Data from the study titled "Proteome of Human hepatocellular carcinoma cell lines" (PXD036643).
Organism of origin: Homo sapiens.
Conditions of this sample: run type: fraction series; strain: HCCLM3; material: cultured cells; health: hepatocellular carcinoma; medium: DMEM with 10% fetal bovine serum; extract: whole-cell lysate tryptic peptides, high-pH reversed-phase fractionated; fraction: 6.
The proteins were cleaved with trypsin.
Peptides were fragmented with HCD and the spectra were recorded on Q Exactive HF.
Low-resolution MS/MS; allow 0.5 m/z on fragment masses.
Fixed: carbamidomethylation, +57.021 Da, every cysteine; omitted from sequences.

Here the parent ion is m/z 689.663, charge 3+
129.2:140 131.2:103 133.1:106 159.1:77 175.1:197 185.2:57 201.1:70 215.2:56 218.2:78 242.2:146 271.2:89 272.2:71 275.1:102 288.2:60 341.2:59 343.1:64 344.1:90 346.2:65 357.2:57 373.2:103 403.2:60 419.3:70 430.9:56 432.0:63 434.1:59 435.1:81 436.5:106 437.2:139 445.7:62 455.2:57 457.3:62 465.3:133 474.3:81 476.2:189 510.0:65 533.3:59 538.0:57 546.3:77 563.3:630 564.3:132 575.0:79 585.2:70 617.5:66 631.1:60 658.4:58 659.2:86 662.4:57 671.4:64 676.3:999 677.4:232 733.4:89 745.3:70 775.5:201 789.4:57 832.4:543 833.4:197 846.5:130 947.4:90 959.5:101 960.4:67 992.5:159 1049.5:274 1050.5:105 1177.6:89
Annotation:
175.1: y1 +R
288.2: y2 +L
476.2: y4 +ST
563.3: y5 +S
676.3: y6 +L
775.5: y7 +V
832.4: y8 +G
992.5: y9 +C
1049.5: y10 +G
1177.6: y12 +GA
242.2: b2 +LQ
789.4: b6
947.4: b8 +TG
474.3: b8++
271.2: y2-NH3
546.3: y5-NH3
658.4: y6-H2O
659.2: b5-NH3
564.3: y5 isotope
677.4: y6 isotope
833.4: y8 isotope
1050.5: y10 isotope
Suggested sequence: LQNCCLTGAGCGVLSSTLR
Posterior probability: 0.99
Molecular formula: C82H143N27O29S3
Cleavages seen: 13 of 18
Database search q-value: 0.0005
Source protein: Ribonuclease inhibitor (RNH1, P13489)
Protein's organism: Homo sapiens
Measured neutral mass: 2065.967 Da
Specificity: one end was not made by the enzyme
Residues whose order the peaks leave open: L1-Q2, N3-L6, S16-T17